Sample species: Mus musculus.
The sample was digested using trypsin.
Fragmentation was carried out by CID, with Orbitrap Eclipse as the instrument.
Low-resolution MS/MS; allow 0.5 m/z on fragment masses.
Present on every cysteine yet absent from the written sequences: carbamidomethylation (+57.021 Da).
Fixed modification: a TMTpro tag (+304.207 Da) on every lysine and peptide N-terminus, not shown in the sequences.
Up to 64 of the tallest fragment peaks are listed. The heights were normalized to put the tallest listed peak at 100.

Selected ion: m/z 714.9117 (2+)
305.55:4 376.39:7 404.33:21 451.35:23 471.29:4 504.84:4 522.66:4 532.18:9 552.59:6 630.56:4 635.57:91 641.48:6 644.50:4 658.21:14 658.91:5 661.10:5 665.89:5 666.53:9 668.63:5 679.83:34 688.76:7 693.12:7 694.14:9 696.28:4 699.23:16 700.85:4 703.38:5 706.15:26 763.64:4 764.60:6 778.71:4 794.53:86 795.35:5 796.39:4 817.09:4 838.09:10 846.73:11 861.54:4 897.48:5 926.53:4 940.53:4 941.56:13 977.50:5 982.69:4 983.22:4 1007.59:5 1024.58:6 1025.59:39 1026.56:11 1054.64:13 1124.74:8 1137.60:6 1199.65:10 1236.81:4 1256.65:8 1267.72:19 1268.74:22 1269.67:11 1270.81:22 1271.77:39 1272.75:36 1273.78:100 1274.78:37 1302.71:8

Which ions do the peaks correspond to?
635.57 = y5; 897.48 = y7 +FD; 1025.59 = y8 +Q; 404.33 = b1 +V; 794.53 = b4 +QFD; 941.56 = b5 +F; 1054.64 = b6 +L; 471.29 = y4-NH3; 1007.59 = y8-H2O; 1137.60 = b7-H2O; 1236.81 = b8-H2O; 376.39 = a1; 706.15 = prec-H2O++; 795.35 = b4 13C; 1026.56 = y8 13C

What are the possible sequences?
VQFDFLTVR (prob. 99%)